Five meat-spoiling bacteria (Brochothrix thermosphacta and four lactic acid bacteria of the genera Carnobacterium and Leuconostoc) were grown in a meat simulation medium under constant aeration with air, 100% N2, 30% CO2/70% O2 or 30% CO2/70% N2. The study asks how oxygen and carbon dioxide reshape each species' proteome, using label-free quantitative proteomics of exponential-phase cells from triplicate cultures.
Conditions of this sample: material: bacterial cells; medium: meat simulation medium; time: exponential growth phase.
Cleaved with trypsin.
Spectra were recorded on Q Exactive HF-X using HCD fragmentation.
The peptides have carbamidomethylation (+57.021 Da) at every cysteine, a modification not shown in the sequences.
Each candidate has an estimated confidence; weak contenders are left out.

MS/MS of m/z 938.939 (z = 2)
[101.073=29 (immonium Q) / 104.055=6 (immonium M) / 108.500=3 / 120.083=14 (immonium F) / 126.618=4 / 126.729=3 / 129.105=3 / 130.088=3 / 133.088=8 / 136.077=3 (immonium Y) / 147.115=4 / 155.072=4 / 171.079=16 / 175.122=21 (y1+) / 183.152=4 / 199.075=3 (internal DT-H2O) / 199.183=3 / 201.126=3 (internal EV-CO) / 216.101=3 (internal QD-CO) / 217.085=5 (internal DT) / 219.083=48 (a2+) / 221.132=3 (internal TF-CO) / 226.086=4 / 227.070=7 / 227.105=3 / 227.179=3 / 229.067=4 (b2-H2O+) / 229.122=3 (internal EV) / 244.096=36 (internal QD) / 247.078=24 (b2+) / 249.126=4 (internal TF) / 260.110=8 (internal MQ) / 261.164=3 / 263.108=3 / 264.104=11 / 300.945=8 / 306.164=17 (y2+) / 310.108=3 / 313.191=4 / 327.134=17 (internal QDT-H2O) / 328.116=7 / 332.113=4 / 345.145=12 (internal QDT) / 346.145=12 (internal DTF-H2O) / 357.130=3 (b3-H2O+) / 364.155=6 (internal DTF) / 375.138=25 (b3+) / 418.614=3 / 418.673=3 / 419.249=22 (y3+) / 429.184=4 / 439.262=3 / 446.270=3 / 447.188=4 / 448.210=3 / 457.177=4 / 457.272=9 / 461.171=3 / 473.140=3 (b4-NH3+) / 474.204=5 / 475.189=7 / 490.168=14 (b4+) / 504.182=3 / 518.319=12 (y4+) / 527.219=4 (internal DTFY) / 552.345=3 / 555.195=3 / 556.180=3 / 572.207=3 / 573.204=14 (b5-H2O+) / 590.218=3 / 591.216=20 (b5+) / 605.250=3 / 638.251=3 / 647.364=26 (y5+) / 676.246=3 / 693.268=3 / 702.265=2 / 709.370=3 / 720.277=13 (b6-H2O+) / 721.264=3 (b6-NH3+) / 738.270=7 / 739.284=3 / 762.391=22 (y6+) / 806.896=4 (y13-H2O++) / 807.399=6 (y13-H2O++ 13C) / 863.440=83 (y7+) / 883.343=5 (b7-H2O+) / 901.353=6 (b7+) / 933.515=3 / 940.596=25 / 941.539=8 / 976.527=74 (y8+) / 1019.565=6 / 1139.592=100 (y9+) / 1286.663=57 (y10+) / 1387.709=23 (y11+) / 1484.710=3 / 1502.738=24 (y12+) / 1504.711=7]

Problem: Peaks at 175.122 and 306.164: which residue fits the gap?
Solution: The spacing of 131.042 matches methionine (M), whose residue mass is 131.040.

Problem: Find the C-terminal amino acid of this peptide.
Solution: R = arginine.

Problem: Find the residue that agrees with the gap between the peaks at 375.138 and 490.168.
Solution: The observed gap, 115.030, agrees with the residue mass of aspartate (D), 115.027.

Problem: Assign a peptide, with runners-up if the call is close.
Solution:
- DMQDTFYITDEVLMR | high

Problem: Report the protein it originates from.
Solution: Phenylalanine--tRNA ligase alpha subunit (pheS, A0A1D2K9T7, Brochothrix thermosphacta), residues 155 to 169.

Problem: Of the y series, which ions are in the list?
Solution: y1, y2, y3, y4, y5, y6, y7, y8, y9, y10, y11 and y12.